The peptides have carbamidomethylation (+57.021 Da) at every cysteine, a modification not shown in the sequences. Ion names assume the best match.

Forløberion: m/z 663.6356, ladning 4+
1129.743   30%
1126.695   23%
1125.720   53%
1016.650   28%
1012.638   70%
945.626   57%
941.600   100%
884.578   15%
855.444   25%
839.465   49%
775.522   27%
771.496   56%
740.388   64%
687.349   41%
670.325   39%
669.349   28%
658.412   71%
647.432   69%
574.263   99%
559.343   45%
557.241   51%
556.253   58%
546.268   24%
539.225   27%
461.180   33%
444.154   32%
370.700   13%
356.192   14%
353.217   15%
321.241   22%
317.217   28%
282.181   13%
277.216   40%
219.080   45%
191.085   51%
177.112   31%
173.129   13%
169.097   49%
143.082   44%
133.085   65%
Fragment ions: [(317.22, "y3 +GLK"), (559.34, "y5 +LE"), (658.41, "y6 +V"), (771.50, "y7 +I"), (884.58, "y8 +L"), (941.60, "y9 +G"), (1012.64, "y10 +A"), (1125.72, "y11 +I"), (219.08, "b2 +SM"), (461.18, "b5 +AGN"), (574.26, "b6 +I"), (687.35, "b7 +I"), (855.44, "b9 +PA"), (444.15, "b5-NH3"), (556.25, "b6-H2O"), (557.24, "b6-NH3"), (670.33, "b7-NH3"), (191.09, "a2"), (546.27, "a6"), (169.10, "internal PA"), (282.18, "internal IPA"), (353.22, "internal PAIA"), (356.19, "internal AGNI")]
Best match: SMAGNIIPAIATTNAVIAGLIVLEGLK picked at isotope +1 (90%)
Modifications: none | Formula: C119H208N30O35S | Explained intensity: 62% | Cleavages seen: 13 of 26 | Order not fixed by the main ion series: S1-M2, A3-N5, P8-A9, I10-V16, L23-E24, G25-K27

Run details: Origin (species): Homo sapiens. The study asks how miR-625-3p causes oxaliplatin resistance in colorectal cancer cells. HCT116 cells with doxycycline-inducible miR-625-3p or control shRNA were treated or not with 16 µM oxaliplatin. They were compared by triple-SILAC proteome and phosphoproteome profiling in two parallel experiments of three labelled conditions, each done in triplicate. Proteolytic enzyme: trypsin. Fragment ions were generated by HCD.